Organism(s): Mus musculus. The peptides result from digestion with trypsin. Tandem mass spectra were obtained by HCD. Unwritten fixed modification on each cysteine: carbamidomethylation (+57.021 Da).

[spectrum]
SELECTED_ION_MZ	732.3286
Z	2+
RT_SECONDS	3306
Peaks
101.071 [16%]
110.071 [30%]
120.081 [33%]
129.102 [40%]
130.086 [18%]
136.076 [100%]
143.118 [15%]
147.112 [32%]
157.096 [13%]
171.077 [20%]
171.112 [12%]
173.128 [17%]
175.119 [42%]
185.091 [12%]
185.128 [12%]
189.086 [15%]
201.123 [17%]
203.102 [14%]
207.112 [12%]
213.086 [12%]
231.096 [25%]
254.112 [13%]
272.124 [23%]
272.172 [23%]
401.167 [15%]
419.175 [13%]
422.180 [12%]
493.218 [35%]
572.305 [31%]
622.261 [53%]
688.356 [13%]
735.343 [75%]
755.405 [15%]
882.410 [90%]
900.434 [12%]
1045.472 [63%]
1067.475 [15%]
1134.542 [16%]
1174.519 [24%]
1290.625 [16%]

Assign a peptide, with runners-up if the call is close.
1) TSTEYFLEACSR | 99%

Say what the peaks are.
120.081 = F immonium, 136.076 = Y immonium, 171.077 = b2-H2O, 175.119 = y1, 189.086 = b2, 203.102 = int. TE-CO, 213.086 = int. TE-H2O, 231.096 = int. TE, 272.124 = b3-H2O, 401.167 = b4-H2O, 419.175 = b4, 422.180 = y3, 493.218 = y4, 622.261 = y5, 735.343 = y6, 882.410 = y7, 1045.472 = y8, 1174.519 = y9

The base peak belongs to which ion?
It is Y immonium at m/z 136.076: the immonium ion of tyrosine.

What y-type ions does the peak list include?
y1, y3, y4, y5, y6, y7, y8 and y9.

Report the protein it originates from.
Pleckstrin-2 (Plek2, Q9WV52), residues 78 to 89.

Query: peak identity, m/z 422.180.
m/z 422.180, ion y3, the last 3 residues (CSR), charge 1+.